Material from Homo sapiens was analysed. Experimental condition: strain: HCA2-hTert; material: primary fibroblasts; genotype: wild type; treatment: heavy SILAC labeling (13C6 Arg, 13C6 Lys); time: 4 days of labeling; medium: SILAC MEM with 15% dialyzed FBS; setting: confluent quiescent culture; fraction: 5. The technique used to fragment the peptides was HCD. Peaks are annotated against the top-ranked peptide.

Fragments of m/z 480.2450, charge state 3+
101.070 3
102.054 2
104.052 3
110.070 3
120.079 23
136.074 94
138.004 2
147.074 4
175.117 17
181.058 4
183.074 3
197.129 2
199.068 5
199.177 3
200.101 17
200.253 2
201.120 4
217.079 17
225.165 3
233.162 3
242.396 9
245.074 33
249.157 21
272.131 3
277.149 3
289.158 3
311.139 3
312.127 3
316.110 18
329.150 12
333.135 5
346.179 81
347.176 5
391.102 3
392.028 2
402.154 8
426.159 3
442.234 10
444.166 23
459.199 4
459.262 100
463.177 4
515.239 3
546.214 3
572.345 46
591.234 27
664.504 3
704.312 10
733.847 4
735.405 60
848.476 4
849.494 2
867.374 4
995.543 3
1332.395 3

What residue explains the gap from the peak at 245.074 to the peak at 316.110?
A gap of 71.036 fits alanine (A), residue mass 71.037.

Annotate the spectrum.
175.117 y1
289.158 y2
346.179 y3
459.262 y4
572.345 y5
735.405 y6
245.074 b2
316.110 b3
444.166 b4
591.234 b5
704.312 b6
867.374 b7
272.131 y2-NH3
329.150 y3-NH3
442.234 y4-NH3
426.159 b4-H2O
217.079 a2
200.101 internal-AQ
249.157 internal-IY-CO
277.149 internal-IY
101.070 imm Q
102.054 imm E
120.079 imm F
136.074 imm Y

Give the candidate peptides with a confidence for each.
DEAQFIYILGNR
Match confidence: 99%